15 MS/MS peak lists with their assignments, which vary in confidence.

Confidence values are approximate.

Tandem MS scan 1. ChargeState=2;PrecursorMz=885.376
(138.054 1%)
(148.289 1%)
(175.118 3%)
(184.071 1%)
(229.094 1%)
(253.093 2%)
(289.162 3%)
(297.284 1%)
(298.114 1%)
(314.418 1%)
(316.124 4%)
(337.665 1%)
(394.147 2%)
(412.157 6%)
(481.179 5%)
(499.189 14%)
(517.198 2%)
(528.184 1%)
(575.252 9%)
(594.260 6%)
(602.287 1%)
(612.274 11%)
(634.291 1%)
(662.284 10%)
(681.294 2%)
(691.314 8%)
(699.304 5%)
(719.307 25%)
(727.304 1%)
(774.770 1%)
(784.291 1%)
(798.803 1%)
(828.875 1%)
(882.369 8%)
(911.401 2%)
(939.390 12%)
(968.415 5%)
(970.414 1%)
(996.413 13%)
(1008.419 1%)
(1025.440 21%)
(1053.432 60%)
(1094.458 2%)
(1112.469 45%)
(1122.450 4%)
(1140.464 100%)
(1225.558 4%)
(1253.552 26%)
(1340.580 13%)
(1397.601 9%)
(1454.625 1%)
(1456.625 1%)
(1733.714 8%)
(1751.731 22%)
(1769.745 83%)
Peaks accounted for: 175.12 = y1 +R, 289.16 = y3 +GG, 575.25 = y7, 662.28 = y8 +S, 719.31 = y9 +G, 882.37 = y10 +Y, 939.39 = y11 +G, 996.41 = y12 +G, 1053.43 = y13 +G, 1140.46 = y14 +S, 1253.55 = y15 +I, 1340.58 = y16 +S, 1397.60 = y17 +G, 699.30 = y17^2+, 1454.63 = y18 +G, 316.12 = b5, 517.20 = b8 +GGS, 1122.45 = y14-18, 184.07 = b3-18, 298.11 = b5-18, 412.16 = b7-18, 499.19 = b8-18, 612.27 = b9-18, 1769.75 = parent, 229.09 = internal GGGG
Proposed sequence: GGSGGGGSISGGGYGSGGGS[Formyl]GGR
Chance of being right: 80%

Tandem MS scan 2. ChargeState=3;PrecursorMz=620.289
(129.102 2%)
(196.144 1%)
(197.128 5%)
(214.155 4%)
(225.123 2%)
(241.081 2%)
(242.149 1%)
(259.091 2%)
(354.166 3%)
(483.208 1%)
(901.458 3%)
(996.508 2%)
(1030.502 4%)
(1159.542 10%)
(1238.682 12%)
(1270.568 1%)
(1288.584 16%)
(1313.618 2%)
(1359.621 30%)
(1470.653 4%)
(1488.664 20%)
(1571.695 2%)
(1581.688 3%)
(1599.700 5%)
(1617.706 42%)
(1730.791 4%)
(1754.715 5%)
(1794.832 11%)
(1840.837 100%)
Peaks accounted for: 901.46 = y8, 1030.50 = y9 +E, 1159.54 = y10 +E, 1288.58 = y11 +E, 1359.62 = y12 +A, 1488.66 = y13 +E, 1617.71 = y14 +E, 1730.79 = y15 +L, 242.15 = b2 +QL, 1270.57 = y11-18, 1470.65 = y13-18, 1599.70 = y14-18, 225.12 = b2-17, 354.17 = b3-17, 483.21 = b4-17, 214.16 = a2, 241.08 = internal EE-18, 259.09 = internal EE
Proposed sequence: QLEEAEEEAQRANAS[Formyl]R
Chance of being right: 80%

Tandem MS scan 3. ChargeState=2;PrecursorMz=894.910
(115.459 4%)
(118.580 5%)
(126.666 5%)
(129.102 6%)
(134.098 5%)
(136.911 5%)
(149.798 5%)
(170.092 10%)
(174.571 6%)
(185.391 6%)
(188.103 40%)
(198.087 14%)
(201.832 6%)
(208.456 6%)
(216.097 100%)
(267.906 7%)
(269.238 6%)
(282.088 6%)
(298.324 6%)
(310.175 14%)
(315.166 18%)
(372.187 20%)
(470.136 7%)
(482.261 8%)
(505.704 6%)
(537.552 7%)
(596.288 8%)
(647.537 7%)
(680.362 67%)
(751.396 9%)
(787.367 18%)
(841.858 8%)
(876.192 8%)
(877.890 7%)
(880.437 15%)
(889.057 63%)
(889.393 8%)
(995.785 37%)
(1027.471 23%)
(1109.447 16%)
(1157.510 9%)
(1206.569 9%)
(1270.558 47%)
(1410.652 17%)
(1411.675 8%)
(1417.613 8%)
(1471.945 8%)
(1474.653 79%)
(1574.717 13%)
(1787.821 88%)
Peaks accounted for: 310.18 = y2 +YK, 482.26 = y4 +TA, 680.36 = y6 +PT, 751.40 = y7 +A, 880.44 = y8 +E, 1027.47 = y9 +M[Oxidation], 1270.56 = y11 +NE, 1417.61 = y12 +F, 1474.65 = y13 +G, 787.37 = y14^2+ +V, 216.10 = b2 +[Carbamidomethyl]-SA, 315.17 = b3 +V, 372.19 = b4 +G, 1109.45 = b10, 129.10 = y1-18, 1410.65 = y13-64, 198.09 = b2-18, 188.10 = a2
Proposed sequence: [Carbamidomethyl]-SAVGFNEM[Oxidation]EAPTTAYK
Chance of being right: 70%

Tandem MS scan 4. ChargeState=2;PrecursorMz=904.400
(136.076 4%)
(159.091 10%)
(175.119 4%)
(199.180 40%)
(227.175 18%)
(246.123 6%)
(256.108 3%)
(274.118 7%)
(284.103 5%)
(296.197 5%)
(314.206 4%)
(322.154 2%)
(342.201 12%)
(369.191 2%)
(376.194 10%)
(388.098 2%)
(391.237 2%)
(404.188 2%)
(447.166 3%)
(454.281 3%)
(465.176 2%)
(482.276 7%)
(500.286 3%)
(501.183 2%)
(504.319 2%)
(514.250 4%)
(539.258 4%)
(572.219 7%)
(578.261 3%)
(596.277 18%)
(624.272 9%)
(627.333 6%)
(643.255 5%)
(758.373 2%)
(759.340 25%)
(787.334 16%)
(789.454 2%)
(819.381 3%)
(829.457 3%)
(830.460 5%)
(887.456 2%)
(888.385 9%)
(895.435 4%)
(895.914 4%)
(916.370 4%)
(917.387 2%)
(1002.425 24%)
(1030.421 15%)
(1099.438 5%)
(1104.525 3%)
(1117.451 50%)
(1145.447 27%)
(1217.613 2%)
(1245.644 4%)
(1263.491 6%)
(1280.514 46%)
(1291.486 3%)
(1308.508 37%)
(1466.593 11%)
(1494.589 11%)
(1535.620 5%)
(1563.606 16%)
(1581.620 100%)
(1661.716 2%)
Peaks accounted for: none
Proposed sequence: unidentified

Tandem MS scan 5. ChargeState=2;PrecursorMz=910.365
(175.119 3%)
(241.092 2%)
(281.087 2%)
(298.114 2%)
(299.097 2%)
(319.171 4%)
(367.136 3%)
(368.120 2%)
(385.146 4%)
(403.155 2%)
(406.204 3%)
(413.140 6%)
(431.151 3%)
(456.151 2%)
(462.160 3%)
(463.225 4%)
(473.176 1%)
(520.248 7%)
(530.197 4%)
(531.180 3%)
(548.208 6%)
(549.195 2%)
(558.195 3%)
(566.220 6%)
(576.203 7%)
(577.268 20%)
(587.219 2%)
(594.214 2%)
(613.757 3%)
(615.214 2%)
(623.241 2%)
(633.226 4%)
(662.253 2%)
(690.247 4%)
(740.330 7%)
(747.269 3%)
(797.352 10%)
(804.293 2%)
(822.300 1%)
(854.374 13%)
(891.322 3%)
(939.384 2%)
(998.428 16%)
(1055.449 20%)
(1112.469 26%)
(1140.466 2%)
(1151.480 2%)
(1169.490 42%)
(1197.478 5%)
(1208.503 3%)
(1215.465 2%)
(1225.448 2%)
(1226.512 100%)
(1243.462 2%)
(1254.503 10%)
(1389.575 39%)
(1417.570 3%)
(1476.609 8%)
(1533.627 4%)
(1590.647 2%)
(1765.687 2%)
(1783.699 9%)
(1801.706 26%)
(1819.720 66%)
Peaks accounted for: 175.12 = y1 +R, 319.17 = y3 +GS, 406.20 = y4 +S, 463.23 = y5 +G, 520.25 = y6 +G, 577.27 = y7 +G, 740.33 = y8 +Y, 797.35 = y9 +G, 854.37 = y10 +G, 998.43 = y12 +SG, 1055.45 = y13 +G, 1112.47 = y14 +G, 1169.49 = y15 +G, 1226.51 = y16 +G, 613.76 = y16^2+, 1389.58 = y17 +Y, 1476.61 = y18 +S, 1533.63 = y19 +G, 1590.65 = y20 +G, 431.15 = b6, 594.21 = b7 +Y, 822.30 = b11, 1243.46 = b16, 1151.48 = y15-18, 1208.50 = y16-18, 413.14 = b6-18, 576.20 = b7-18, 633.23 = b8-18, 690.25 = b9-18, 747.27 = b10-18, 804.29 = b11-18, 891.32 = b12-18, 1225.45 = b16-18, 403.16 = a6, 566.22 = a7, 1215.47 = a16, 1819.72 = parent
Proposed sequence: GGS[Formyl]GGSYGGGGSGGGYGGGSGSR
Chance of being right: 65%
Other contenders: GGSGGS[Formyl]YGGGGSGGGYGGGSGSR, probability 20%
The peaks do not settle the modification site.

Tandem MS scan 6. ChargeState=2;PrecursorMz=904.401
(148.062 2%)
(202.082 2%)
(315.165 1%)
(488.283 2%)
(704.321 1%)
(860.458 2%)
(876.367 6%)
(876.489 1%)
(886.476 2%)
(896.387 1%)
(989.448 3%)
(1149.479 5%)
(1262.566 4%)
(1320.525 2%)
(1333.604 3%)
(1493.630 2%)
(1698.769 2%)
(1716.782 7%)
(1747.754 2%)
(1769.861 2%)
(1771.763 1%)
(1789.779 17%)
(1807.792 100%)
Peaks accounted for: 488.28 = y4, 1320.53 = b10, 1807.79 = parent
Proposed sequence: KQELEEIC[Carbamidomethyl]HDLEAR with a calcium ion in place of two protons (+37.947 Da) (unlocalised)
Chance of being right: 40%

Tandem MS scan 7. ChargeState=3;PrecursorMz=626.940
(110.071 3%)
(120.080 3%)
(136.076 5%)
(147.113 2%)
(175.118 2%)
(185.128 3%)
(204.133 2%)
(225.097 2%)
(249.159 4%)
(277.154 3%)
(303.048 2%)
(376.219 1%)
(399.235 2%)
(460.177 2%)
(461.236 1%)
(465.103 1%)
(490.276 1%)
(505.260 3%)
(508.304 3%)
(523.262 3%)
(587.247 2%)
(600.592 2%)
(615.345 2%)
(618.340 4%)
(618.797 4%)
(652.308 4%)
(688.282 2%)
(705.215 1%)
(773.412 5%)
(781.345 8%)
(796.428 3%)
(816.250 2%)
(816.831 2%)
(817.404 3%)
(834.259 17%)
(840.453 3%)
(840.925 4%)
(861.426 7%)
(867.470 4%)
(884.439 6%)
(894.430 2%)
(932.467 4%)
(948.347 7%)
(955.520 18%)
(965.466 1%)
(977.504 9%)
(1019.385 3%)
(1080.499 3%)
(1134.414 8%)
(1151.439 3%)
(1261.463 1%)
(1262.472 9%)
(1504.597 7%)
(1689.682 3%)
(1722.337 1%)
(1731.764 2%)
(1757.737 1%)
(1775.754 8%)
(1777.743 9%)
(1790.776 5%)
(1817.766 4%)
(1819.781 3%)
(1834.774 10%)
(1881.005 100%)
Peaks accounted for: 147.11 = y1 +K, 376.22 = y3 +QT, 505.26 = y4 +E, 618.34 = y5 +L, 861.43 = y7 +DQ, 932.47 = y8 +A, 225.10 = b2 +HS, 523.26 = b5 +QAV, 705.22 = b6 +E[Cation:Fe], 834.26 = b7 +E, 1261.46 = b11, 816.25 = b7-18, 110.07 = immonium H
Proposed sequence: HSQAVEELADQLEQTK and an iron(III) ion in place of three protons (+52.911 Da), position not fixed by the fragments
Chance of being right: 40%

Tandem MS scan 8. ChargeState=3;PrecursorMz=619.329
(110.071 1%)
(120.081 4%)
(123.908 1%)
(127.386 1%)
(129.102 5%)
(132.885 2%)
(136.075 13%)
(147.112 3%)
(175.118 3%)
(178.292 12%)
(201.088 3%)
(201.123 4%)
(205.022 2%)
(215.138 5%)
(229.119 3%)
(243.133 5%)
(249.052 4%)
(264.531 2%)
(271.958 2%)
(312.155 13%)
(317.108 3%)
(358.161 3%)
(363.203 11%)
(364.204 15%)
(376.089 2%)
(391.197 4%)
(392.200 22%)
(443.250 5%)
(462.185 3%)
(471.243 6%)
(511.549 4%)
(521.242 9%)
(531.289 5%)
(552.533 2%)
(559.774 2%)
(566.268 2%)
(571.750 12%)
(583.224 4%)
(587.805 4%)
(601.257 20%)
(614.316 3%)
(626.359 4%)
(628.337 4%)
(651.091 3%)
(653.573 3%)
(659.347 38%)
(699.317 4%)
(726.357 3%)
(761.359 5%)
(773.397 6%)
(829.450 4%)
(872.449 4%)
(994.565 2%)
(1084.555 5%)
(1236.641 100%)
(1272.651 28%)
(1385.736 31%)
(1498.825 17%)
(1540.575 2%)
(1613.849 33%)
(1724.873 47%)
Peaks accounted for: 175.12 = y1 +R, 531.29 = y4 +ENL, 659.35 = y6 +GA, 829.45 = y8 +GL, 1272.65 = y12, 1385.74 = y13 +I, 1498.83 = y14 +I, 1613.85 = y15 +D, 243.13 = b2 +IT[Formyl], 358.16 = b3 +D, 471.24 = b4 +I, 1084.56 = b10, 1724.87 = y16-18, 1236.64 = b12-18, 215.14 = a2, 443.25 = a4, 201.09 = internal AE, 201.12 = internal DI-28, 229.12 = internal DI
Proposed sequence: IT[Formyl]DIIGKEEGLGAENLR
Chance of being right: 75%
Other contenders: [Formyl]-ITDIIGKEEGLGAENLR, probability 10%
The peaks do not settle the modification site.

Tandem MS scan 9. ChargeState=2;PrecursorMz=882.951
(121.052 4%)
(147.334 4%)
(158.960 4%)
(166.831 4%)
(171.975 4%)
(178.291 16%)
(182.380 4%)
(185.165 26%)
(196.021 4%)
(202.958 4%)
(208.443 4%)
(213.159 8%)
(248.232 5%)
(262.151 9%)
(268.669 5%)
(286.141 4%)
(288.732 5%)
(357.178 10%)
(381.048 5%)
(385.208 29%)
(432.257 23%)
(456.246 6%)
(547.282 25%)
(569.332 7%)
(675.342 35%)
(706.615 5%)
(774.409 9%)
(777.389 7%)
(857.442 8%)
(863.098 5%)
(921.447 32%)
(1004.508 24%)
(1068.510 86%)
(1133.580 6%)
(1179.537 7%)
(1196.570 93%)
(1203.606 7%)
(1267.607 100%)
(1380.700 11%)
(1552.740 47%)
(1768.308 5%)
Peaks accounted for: 262.15 = y2 +SR, 432.26 = y4 +GL, 547.28 = y5 +N[Deamidated], 675.34 = y6 +Q, 774.41 = y7 +V, 921.45 = y8 +M[Oxidation], 1068.51 = y9 +F, 1196.57 = y10 +Q, 1267.61 = y11 +A, 1380.70 = y12 +L, 1552.74 = y14 +GD, 213.16 = b2 +IV, 385.21 = b4 +GD, 569.33 = b6 +LA, 857.44 = y8-64, 1004.51 = y9-64, 1179.54 = y10-17, 1203.61 = y11-64, 185.17 = a2, 286.14 = internal GDL, 357.18 = internal GDLA
Proposed sequence: IVGDLAQFM[Oxidation]VQN[Deamidated]GLSR
Chance of being right: 99%

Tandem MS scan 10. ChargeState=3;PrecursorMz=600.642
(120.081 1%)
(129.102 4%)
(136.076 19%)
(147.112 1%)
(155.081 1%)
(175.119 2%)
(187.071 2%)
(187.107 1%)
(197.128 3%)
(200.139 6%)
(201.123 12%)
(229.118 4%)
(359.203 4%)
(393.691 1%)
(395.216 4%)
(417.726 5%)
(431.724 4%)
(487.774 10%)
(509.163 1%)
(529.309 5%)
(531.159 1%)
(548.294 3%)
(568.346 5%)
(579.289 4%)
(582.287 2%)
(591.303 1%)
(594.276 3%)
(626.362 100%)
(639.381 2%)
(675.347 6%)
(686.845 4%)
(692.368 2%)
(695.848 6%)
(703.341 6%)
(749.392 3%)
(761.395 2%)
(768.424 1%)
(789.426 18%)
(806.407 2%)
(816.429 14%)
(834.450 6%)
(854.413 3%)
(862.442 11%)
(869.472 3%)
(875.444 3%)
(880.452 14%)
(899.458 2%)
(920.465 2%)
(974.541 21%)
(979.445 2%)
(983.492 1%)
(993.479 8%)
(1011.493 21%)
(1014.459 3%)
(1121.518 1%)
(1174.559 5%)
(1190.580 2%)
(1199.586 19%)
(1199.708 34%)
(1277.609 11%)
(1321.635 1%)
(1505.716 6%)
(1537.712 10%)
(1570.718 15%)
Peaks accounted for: 175.12 = y1 +R, 359.20 = y3 +PS, 529.31 = y5 +GL, 626.36 = y6 +P, 789.43 = y7 +Y, 395.22 = y7^2+, 920.47 = y8 +M, 692.37 = b7, 880.45 = b9 +ST, 1011.49 = b10 +M, 1174.56 = b11 +Y, 761.40 = b8-18, 862.44 = b9-18, 431.72 = b9-18^2+, 993.48 = b10-18, 983.49 = a10, 155.08 = internal PG, 201.12 = internal LS[Formyl]-28, 229.12 = internal LS[Formyl], 136.08 = immonium Y
Proposed sequence: HIVLS[Formyl]GGSTMYPGLPSR
Chance of being right: 35%

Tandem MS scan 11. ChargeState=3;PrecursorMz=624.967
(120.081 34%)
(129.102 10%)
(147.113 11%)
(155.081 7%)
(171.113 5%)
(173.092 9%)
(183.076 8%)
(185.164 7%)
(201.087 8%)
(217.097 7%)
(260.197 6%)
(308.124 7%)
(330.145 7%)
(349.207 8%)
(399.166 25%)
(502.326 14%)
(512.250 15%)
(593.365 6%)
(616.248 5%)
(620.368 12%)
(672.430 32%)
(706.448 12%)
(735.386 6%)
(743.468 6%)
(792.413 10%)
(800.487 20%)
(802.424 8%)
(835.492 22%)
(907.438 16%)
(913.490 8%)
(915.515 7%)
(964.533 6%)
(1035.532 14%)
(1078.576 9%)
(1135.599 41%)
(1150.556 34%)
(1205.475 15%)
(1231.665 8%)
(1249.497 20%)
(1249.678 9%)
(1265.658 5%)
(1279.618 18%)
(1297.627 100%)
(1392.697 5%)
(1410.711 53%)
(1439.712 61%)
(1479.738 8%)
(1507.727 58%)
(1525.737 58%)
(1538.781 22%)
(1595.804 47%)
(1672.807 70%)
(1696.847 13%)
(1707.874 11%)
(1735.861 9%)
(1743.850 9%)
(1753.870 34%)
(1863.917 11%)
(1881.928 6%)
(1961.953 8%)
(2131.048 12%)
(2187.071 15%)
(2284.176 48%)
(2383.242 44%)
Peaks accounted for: 147.11 = y1 +K, 349.21 = y3 +TT, 620.37 = y6 +GTI, 735.39 = y7 +D, 792.41 = y8 +G, 907.44 = y9 +D, 1035.53 = y10 +K, 1150.56 = y11 +D, 1297.63 = y12 +F, 1410.71 = y13 +L, 1525.74 = y14 +S[Formyl], 1672.81 = y15 +F, 1743.85 = y16 +A, 201.09 = b2 +EA, 129.10 = y1-18, 1279.62 = y12-18, 1392.70 = y13-18, 1507.73 = y14-18, 183.08 = b2-18, 330.15 = b3-18, 173.09 = a2, 120.08 = immonium F
Proposed sequence: EAFS[Formyl]LFDKDGDGTITTK
Chance of being right: 90%

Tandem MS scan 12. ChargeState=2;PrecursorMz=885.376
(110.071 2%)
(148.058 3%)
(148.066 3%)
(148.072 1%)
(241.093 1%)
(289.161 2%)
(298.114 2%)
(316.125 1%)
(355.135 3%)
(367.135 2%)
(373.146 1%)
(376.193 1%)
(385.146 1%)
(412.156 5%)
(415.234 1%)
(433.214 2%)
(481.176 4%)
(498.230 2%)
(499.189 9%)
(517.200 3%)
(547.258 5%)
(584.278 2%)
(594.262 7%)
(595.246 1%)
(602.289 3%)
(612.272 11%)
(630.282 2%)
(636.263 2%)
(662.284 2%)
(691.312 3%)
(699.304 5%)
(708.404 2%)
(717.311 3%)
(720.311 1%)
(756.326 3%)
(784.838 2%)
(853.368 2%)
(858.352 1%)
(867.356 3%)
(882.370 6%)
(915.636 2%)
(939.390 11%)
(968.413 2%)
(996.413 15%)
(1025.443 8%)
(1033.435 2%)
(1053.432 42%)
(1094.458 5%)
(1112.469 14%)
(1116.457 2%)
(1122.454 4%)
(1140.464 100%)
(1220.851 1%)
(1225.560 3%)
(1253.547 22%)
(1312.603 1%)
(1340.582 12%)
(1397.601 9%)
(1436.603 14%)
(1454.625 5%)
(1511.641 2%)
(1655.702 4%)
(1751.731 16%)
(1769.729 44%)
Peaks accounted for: 289.16 = y3 +GGR, 376.19 = y4 +S, 433.21 = y5 +G, 547.26 = y7 +GG, 662.28 = y8 +S[Formyl], 882.37 = y10 +YG, 939.39 = y11 +G, 996.41 = y12 +G, 1053.43 = y13 +G, 1140.46 = y14 +S, 1253.55 = y15 +I, 1340.58 = y16 +S, 1397.60 = y17 +G, 699.30 = y17^2+, 1454.63 = y18 +G, 1511.64 = y19 +G, 756.33 = y19^2+, 784.84 = y20^2+ +G, 1655.70 = y21 +S, 316.13 = b5, 373.15 = b6 +G, 517.20 = b8 +GS, 630.28 = b9 +I, 717.31 = b10 +S, 1122.45 = y14-18, 1436.60 = y18-18, 241.09 = b4-18, 298.11 = b5-18, 355.14 = b6-18, 412.16 = b7-18, 499.19 = b8-18, 612.27 = b9-18, 1033.44 = b14-18, 602.29 = a9, 1769.73 = parent
Proposed sequence: GGSGGGGSISGGGYGS[Formyl]GGGSGGR
Chance of being right: 90%

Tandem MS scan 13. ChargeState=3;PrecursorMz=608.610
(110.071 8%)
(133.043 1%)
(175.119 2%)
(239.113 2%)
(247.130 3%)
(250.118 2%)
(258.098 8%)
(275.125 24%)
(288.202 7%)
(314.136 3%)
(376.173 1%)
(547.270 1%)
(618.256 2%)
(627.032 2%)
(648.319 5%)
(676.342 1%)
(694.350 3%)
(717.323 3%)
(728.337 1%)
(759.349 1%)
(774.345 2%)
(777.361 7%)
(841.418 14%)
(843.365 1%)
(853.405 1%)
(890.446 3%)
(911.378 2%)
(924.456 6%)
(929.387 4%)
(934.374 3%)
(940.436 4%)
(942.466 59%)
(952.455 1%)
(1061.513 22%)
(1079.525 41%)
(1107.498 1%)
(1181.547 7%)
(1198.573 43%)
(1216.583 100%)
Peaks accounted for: 547.27 = y5, 648.32 = y6 +T, 777.36 = y7 +E, 890.45 = y8 +L, 1107.50 = y10 +GC[Carbamidomethyl], 618.26 = b5, 717.32 = b6 +V, 774.35 = b7 +G, 934.37 = b8 +C[Carbamidomethyl], 759.35 = y7-18, 133.04 = immonium C(cam)
Proposed sequence: [Carbamidomethyl]-KMEDGVGC[Carbamidomethyl]LETAEEAK
Chance of being right: 20%
Other contenders: K[Carbamidomethyl]MEDGVGC[Carbamidomethyl]LETAEEAK, probability 10%
The peaks do not settle the modification site.

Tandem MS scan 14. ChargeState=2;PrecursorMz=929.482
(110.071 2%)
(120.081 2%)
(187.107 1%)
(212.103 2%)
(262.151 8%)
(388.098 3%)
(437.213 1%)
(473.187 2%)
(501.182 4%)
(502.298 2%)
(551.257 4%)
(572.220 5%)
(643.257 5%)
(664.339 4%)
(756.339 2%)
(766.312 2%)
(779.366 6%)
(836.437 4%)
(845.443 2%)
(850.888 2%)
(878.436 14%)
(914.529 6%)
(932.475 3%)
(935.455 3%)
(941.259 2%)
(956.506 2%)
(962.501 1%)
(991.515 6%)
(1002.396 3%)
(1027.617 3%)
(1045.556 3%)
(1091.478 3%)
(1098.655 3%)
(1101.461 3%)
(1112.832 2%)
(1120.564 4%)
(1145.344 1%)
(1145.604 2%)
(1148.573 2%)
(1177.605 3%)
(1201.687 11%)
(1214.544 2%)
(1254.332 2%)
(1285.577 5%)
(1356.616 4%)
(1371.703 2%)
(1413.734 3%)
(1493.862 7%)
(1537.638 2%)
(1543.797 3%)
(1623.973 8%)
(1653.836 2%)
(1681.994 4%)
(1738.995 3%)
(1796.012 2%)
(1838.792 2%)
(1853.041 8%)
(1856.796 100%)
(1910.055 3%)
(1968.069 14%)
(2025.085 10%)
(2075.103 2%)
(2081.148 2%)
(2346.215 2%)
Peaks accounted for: 502.30 = y4, 914.53 = y8, 1027.62 = y9 +L, 1098.66 = y10 +A, 1543.80 = y14, 836.44 = y15^2+ +Q, 187.11 = b2 +SV, 1653.84 = y15-18
Proposed sequence: SVQN[Deamidated]DSQALAEVLNQLK
Chance of being right: 65%
Other contenders: SVQNDSQ[Deamidated]ALAEVLNQLK, probability 10%
The peaks do not settle the modification site.

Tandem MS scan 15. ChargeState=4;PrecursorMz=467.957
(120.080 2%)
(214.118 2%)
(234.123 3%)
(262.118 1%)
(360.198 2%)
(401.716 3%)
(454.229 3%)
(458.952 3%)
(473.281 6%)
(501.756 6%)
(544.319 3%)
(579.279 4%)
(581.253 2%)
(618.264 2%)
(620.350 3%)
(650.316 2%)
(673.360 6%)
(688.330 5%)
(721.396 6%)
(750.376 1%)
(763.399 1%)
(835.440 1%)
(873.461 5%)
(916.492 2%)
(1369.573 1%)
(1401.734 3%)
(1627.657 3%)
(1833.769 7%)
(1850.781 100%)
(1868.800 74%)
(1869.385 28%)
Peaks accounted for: 401.72 = y7^2+, 873.46 = y8 +A, 501.76 = y9^2+ +E, 1369.57 = y12 +AE[Cation:Ca]E, 1627.66 = y14 +EE, 1868.80 = parent
Proposed sequence: QLEEAEEEAQRANASR and a calcium ion in place of two protons (+37.947 Da), position not fixed by the fragments
Chance of being right: 40%

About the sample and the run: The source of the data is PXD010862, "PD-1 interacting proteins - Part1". This one is from Mus musculus. The digest was prepared with trypsin. Instrument = Orbitrap Fusion Lumos. Fragments with a clear isotope pattern were recalculated as singly charged ions.